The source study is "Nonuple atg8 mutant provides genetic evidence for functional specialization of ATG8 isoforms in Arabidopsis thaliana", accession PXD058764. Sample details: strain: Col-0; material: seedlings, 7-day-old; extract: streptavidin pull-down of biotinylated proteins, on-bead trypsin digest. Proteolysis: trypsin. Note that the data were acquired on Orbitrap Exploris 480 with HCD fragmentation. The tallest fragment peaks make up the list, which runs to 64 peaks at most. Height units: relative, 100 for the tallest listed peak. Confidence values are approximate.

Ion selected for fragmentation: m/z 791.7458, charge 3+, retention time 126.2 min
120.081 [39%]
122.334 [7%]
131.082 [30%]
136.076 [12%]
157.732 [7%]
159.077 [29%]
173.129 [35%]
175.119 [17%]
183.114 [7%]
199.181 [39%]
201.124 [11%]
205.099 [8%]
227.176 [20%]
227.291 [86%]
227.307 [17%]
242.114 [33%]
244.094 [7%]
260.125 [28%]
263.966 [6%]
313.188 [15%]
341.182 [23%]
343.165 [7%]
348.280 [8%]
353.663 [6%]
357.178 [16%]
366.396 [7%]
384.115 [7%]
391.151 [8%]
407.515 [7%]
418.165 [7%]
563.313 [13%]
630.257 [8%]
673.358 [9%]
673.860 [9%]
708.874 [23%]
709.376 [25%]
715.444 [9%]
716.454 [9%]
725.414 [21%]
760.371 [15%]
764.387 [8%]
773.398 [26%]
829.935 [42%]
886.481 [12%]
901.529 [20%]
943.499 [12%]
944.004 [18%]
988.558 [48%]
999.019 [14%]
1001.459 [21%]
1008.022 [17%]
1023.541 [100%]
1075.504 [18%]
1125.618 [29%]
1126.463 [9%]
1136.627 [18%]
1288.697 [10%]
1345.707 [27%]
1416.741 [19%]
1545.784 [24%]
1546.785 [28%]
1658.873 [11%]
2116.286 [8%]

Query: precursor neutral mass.
2372.216 Da, where the mass equals 3 times (m/z − 1.00728).

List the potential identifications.
SATVENLIEAGYHSWSNLLLR (confidence 99%)

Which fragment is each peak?
a2	131.082
Y immonium	136.076
b2	159.077
int. TV-CO	173.129
y1	175.119
int. TV-H2O	183.114
int. LI-CO	199.181
int. TV	201.124
int. LI	227.176
b3-H2O	242.114
int. EN	244.094
b3	260.125
b4-H2O	341.182
int. VEN	343.165
int. ENL	357.178
y9²⁺	563.313
y11²⁺	673.358
y11²⁺ 13C	673.860
y12²⁺	708.874
y12²⁺ 13C	709.376
y6	715.444
y13-H2O²⁺	764.387
y13²⁺	773.398
y14²⁺	829.935
y15²⁺	886.481
y7	901.529
y16²⁺	943.499
y16²⁺ 13C	944.004
y8	988.558
y17-H2O²⁺	999.019
y17²⁺	1008.022
y9	1125.618
y10	1288.697
y11	1345.707
y12	1416.741
y13	1545.784
y13 13C	1546.785
y14	1658.873

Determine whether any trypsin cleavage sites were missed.
Missed cleavages: none.

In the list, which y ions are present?
y1, y6, y7, y8, y9, y10, y11, y12, y13, y14, y15, y16 and y17.

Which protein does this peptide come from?
Cellulose synthase (AT9943_LOCUS21233, A0A7G2FHE6), residues 194 to 214; the same sequence is also encoded elsewhere (other genes: 2).